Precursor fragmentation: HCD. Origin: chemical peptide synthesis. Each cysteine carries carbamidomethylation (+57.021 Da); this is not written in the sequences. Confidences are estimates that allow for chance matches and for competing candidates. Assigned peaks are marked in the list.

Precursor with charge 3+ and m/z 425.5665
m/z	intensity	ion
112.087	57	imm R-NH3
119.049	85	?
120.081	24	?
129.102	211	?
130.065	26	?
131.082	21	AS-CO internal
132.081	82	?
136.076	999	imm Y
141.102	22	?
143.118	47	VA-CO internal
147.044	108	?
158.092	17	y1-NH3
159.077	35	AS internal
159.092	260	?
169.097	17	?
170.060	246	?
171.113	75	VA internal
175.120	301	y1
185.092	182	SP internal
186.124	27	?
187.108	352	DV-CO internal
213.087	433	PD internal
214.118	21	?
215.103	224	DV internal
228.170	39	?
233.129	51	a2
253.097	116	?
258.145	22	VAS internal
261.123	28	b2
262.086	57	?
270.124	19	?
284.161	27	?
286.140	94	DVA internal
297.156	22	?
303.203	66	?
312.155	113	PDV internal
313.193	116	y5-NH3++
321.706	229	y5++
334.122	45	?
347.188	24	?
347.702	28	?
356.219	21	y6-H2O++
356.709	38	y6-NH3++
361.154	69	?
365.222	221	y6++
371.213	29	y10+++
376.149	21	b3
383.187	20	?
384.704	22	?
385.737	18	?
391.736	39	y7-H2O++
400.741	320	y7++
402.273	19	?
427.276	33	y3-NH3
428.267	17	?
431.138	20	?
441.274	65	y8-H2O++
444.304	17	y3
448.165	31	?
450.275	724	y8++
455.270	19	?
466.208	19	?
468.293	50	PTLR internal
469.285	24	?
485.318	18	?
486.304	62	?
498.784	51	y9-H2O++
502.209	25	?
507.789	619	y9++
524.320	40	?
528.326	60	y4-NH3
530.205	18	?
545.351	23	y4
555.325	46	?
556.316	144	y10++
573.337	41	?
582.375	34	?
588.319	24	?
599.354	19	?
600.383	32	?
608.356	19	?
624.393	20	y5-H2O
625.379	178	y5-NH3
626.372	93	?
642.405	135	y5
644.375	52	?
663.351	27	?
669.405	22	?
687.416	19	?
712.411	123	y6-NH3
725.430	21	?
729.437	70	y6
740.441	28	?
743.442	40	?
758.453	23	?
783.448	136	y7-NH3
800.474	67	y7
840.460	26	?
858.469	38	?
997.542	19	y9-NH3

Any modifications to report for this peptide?
Negative.

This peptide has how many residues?
Its length is 11 residues.

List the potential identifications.
  YPDVASPTLRR - 0.99